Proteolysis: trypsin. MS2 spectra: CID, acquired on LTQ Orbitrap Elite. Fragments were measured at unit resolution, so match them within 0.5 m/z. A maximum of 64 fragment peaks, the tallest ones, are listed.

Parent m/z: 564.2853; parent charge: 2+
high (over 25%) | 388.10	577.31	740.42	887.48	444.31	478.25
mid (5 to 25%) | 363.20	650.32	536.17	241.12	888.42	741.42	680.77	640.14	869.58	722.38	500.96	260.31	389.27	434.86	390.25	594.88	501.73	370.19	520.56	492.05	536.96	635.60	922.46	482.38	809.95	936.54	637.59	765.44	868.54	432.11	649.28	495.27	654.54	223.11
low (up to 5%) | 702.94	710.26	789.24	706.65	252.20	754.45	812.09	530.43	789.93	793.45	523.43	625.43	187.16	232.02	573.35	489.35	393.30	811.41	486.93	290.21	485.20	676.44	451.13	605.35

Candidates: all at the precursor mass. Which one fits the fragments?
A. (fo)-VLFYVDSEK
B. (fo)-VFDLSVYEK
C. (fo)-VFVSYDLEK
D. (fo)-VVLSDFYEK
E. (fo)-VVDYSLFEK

A

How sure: 0.85
Assignments: 363.20: y3, 478.25: y4, 577.31: y5, 740.42: y6, 887.48: y7, 444.31: y7²⁺, 500.96: y8²⁺, 241.12: b2, 388.10: b3, 650.32: b5, 765.44: b6, 722.38: y6-H2O, 223.11: b2-H2O, 370.19: b3-H2O, 389.27: b3 M+1, 741.42: y6 M+1, 888.42: y7 M+1